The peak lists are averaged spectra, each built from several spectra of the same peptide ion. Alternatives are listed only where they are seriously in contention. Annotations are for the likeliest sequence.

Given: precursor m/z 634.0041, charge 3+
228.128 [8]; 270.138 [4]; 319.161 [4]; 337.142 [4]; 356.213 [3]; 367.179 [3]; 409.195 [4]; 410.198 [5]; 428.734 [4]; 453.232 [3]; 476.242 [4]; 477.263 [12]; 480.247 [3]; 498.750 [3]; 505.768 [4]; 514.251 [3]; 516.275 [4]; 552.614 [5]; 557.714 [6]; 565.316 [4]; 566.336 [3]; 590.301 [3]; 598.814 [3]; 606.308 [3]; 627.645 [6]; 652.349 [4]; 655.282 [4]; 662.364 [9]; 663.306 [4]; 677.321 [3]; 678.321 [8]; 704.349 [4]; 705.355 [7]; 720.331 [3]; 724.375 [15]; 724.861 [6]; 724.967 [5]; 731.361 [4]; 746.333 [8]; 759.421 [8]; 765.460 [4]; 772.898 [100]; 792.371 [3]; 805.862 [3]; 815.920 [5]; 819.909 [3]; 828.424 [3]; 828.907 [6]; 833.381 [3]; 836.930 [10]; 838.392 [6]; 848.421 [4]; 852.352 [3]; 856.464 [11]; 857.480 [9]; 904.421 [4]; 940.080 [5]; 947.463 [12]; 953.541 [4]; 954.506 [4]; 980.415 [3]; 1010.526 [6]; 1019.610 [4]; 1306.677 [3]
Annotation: 228.128 [b3]; 428.734 [y8 2+]; 453.232 [b5]; 477.263 [y9 2+]; 505.768 [y10 2+]; 565.316 [y5]; 590.301 [y11-NH3 2+]; 598.814 [y11 2+]; 662.364 [y6]; 704.349 [b8]; 724.375 [y14 2+]; 759.421 [y7]; 772.898 [y15 2+]; 828.424 [y16-NH3 2+]; 836.930 [y16 2+]; 856.464 [y8]; 857.480 [y8 isotope]; 947.463 [b10]; 953.541 [y9]; 1010.526 [y10]
Proposed sequence: GAVQPPPGWGPPPPPVHGR
Conf.: 99%
Modifications: none; Chemical formula: C89H130N26O21; Monoisotopic mass: 1898.9904 Da; Intensity explained: 55%; Bond coverage: 10 of 18; Order not shown by the fragments: G1-V3, P6-G8, P15-R19

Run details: The sample originates from Zea mays. Ions fragmented via CID.